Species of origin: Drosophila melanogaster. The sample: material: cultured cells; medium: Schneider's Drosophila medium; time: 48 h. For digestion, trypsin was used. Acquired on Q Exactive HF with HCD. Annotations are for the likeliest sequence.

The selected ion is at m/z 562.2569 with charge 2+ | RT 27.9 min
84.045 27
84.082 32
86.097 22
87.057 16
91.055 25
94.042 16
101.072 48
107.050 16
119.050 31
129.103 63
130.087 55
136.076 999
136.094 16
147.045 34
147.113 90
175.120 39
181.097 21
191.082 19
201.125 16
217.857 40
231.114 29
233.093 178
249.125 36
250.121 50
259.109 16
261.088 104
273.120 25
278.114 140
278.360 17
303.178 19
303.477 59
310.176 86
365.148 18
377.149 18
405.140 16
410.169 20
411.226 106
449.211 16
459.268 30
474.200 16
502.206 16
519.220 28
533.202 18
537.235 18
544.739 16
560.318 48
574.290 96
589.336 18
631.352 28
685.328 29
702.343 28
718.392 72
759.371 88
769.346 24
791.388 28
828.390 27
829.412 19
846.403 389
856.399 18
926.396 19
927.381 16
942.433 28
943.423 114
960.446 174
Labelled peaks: y1 +K = 147.113 | y2 +Y = 310.176 | y3 +T = 411.226 | y4 +Y = 574.290 | y5 +Q = 702.343 | y6 +G = 759.371 | y7 +S = 846.403 | y8 +N = 960.446 | b2 +YN = 278.114 | b3 +S = 365.148 | y1-H2O = 129.103 | y1-NH3 = 130.087 | y5-NH3 = 685.328 | y7-H2O = 828.390 | y8-H2O = 942.433 | y8-NH3 = 943.423 | b2-NH3 = 261.088 | b4-NH3 = 405.140 | b5-NH3 = 533.202 | a2 = 250.121 | internal-SGQ = 273.120 | Q-NH3 immonium = 84.045 | K-NH3 immonium = 84.082 | N immonium = 87.057 | Q immonium = 101.072 | Y immonium = 136.076
Possible identities:
* YNSGQYTYK (very strong)
Mods: none
Mass error: +0.9 ppm
Intensity explained: 72%
Source protein: Vibrator, isoform B (vib, A0A0B4KGG5)
Location: 57-65
Species: Drosophila melanogaster
Neutral mass: 1122.499 Da